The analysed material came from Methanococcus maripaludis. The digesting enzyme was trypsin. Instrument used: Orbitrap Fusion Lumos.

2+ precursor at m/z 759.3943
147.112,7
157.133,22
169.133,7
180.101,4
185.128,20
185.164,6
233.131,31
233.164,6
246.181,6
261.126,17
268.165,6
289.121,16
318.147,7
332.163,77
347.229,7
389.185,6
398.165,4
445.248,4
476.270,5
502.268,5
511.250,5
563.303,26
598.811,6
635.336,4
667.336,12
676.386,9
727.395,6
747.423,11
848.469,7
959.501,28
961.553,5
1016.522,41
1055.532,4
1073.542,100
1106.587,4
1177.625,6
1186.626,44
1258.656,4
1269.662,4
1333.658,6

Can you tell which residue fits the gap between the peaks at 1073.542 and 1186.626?
The spacing of 113.084 matches leucine or isoleucine (L/I), whose residue mass is 113.084.

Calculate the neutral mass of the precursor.
(m/z − 1.00728) × 2 = 1516.774 Da.

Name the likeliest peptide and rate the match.
AIM[Oxidation]IGGPDAISETVK, firm

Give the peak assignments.
147.11 y1+ +K, 246.18 y2+ +V, 347.23 y3+ +T, 476.27 y4+ +E, 563.30 y5+ +S, 676.39 y6+ +I, 747.42 y7+ +A, 959.50 y9+ +PD, 1016.52 y10+ +G, 1073.54 y11+ +G, 1186.63 y12+ +I, 1333.66 y13+ +M[Oxidation], 667.34 y13++, 185.13 b2+ +AI, 332.16 b3+ +M[Oxidation], 445.25 b4+ +I, 502.27 b5+ +G, 1055.53 y11-H2O+, 1269.66 y13-CH4SO+, 635.34 y13-CH4SO++, 268.17 b3-CH4SO+, 157.13 a2+, 727.40 precursor-CH4SO++, 233.13 int IM[Oxidation]-CO, 261.13 int IM[Oxidation], 318.15 int M[Oxidation]IG

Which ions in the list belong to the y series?
y1, y2, y3, y4, y5, y6, y7, y9, y10, y11, y12 and y13.

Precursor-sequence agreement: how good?
theoretical_mz=759.3976; error=-4.4 ppm.